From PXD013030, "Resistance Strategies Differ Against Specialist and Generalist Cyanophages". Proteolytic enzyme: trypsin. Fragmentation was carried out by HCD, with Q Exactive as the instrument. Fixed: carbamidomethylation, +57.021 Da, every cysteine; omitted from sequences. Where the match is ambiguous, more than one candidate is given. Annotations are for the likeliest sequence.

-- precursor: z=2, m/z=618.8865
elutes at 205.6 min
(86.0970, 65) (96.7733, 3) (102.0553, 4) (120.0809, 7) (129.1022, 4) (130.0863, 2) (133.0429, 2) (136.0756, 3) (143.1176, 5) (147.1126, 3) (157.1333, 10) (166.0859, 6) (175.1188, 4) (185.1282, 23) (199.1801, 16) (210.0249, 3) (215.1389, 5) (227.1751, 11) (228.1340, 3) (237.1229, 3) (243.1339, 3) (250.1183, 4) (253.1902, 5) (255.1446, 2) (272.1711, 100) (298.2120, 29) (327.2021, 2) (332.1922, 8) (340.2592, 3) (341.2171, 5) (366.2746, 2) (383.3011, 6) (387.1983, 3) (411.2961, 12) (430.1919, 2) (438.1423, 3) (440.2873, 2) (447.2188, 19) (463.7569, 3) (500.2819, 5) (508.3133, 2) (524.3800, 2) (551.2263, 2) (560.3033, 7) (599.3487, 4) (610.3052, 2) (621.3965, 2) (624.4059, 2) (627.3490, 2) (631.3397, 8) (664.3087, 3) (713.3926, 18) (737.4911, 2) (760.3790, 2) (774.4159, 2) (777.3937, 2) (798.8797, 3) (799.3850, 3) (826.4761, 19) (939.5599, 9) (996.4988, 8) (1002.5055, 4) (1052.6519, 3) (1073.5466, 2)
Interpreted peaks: 175.1188 = y1 +R | 272.1711 = y2 +P | 387.1983 = y3 +D | 500.2819 = y4 +I | 599.3487 = y5 +V | 713.3926 = y6 +N | 826.4761 = y7 +L | 939.5599 = y8 +L | 1052.6519 = y9 +L | 185.1282 = b2 +LA | 298.2120 = b3 +L | 411.2961 = b4 +L | 524.3800 = b5 +L | 737.4911 = b7 +NV | 255.1446 = y2-NH3 | 621.3965 = b6-NH3 | 157.1333 = a2 | 383.3011 = a4 | 199.1801 = int LL-CO | 227.1751 = int LL | 228.1340 = int LN | 327.2021 = int LNV | 340.2592 = int LLL | 341.2171 = int LLN | 440.2873 = int LLNV | 86.0970 = imm. L/I
Likeliest peptide: LALLLNVIDPR (very high)
Error: -1.4 ppm
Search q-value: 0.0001
Precursor neutral mass: 1235.758 Da
Stretches of unproven order: L1-A2